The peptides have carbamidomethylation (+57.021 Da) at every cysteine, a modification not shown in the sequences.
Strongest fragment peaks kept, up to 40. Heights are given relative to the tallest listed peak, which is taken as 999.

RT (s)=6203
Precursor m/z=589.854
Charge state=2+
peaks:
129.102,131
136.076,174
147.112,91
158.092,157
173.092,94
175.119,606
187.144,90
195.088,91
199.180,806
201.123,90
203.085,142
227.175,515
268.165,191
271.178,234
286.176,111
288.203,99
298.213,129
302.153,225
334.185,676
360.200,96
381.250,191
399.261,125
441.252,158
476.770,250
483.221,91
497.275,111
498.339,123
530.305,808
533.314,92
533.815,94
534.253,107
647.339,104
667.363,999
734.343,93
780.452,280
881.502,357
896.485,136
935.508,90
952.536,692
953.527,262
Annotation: 158.09 y1-NH3 | 173.09 int AT | 175.12 y1 | 195.09 int HG | 199.18 a2 | 227.18 b2 | 268.17 int LAT-H2O | 286.18 int LAT | 298.21 b3 | 334.19 y6 2+ | 360.20 y3 | 381.25 b4-H2O | 399.26 b4 | 441.25 y8 2+ | 476.77 y9 2+ | 530.31 y5 | 533.31 y10 2+ | 533.82 y10 2+ M+1 | 667.36 y6 | 780.45 y7 | 881.50 y8 | 935.51 y9-NH3 | 952.54 y9
Leading candidate: LLATLHGLANR
Confidence: near certain, 99%
Next best: none in contention
PTMs: none | Theoretical neutral mass: 1177.6931 Da | Cleavages seen: 8 of 10 | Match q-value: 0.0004 | Protein: Glycine--tRNA ligase beta subunit (glyS, Q1LR94) | Taxon: Cupriavidus metallidurans | Precursor neutral mass: 1177.693 Da | Peptide ends: one end was not made by the enzyme | Stretches of unproven order: G7-L8, A9-N10

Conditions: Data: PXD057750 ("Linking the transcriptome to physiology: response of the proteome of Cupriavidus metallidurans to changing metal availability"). Taxon: Cupriavidus metallidurans CH34. Sample details: medium: Tris-buffered mineral salt medium with sodium gluconate. The protein sample was treated with trypsin for digestion. MS2 spectra: HCD, acquired on Orbitrap Exploris 480.